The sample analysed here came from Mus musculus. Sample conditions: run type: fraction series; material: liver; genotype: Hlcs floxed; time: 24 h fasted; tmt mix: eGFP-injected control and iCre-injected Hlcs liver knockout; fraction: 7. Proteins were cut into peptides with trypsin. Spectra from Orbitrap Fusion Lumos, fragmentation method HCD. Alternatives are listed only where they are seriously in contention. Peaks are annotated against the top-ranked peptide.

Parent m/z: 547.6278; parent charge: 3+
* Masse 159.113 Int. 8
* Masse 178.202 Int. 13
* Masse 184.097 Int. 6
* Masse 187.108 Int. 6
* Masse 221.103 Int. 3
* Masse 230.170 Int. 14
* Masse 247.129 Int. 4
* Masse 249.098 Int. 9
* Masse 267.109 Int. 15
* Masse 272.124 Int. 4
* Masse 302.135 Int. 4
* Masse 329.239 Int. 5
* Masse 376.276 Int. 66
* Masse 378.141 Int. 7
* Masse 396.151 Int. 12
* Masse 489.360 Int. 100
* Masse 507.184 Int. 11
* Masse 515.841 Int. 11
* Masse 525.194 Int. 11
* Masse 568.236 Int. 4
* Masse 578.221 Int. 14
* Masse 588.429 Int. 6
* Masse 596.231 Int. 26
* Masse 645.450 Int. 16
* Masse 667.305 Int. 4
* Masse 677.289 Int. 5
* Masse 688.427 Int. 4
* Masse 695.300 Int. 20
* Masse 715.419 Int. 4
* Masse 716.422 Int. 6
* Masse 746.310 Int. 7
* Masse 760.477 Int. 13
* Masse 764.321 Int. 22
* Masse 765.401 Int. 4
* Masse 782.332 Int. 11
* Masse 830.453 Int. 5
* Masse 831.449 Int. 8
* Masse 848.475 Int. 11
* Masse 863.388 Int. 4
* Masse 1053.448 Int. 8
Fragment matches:
* 376.276 = y1 +K(tmt)
* 489.360 = y2 +L
* 588.429 = y3 +V
* 645.450 = y4 +G
* 760.477 = y5 +D
* 267.109 = b2 +EH
* 396.151 = b3 +E
* 525.194 = b4 +E
* 596.231 = b5 +A
* 695.300 = b6 +V
* 782.332 = b7 +S
* 1053.448 = b10 +VDG
* 249.098 = b2-H2O
* 378.141 = b3-H2O
* 507.184 = b4-H2O
* 578.221 = b5-H2O
* 677.289 = b6-H2O
* 764.321 = b7-H2O
* 863.388 = b8-H2O
* 568.236 = a5
* 667.305 = a6
* 159.113 = int(VS-CO)
* 187.108 = int(VS)
* 272.124 = int(VDG)
* 302.135 = int(SVD)
* 230.170 = cleaved tag
Proposed peptides:
  EHEEAVSVDGVLK(tmt)	secure
PTMs: a TMT 6/10/11-plex tag on K13 | Formula: C68[13C]4H118N17[15N]O25 | Precursor error: -0.3 ppm | Intensity explained: 82% | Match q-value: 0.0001 | Taxon: Mus musculus | Residues the ladder does not order: E1-H2